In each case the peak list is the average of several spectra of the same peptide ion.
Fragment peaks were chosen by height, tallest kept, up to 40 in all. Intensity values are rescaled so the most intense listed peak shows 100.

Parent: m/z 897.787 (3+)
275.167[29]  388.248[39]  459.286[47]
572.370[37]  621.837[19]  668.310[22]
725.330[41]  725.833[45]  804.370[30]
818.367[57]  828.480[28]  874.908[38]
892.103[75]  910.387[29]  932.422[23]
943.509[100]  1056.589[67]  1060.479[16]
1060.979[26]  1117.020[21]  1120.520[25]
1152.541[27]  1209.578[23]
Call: MGNLHGWGGPLSQNWLDQQLALQK (0.90)
Modified residues: none | Share of listed intensity explained: 94% | Cleavages seen: 11 of 23 | Order not shown by the fragments: M1-G9, P10-L11, S12-Q13, Q23-K24
Ion assignments:
275.167[29](y2)  388.248[39](y3)  459.286[47](y4)
572.370[37](y5)  621.837[19](y10 2+)  668.310[22](b13 2+)
725.330[41](b14 2+)  725.833[45](b14 2+ iso1)  804.370[30](n/a)
818.367[57](b15 2+)  828.480[28](y7)  874.908[38](b16 2+)
892.103[75](precursor-NH3 3+)  910.387[29](b9)  932.422[23](b17 2+)
943.509[100](y8)  1056.589[67](y9)  1060.479[16](b19 2+)
1060.979[26](b19 2+ iso1)  1117.020[21](b20 2+)  1120.520[25](b11)
1152.541[27](b21 2+)  1209.578[23](n/a)

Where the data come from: The material is from Zea mays. Fragmentation used: CID.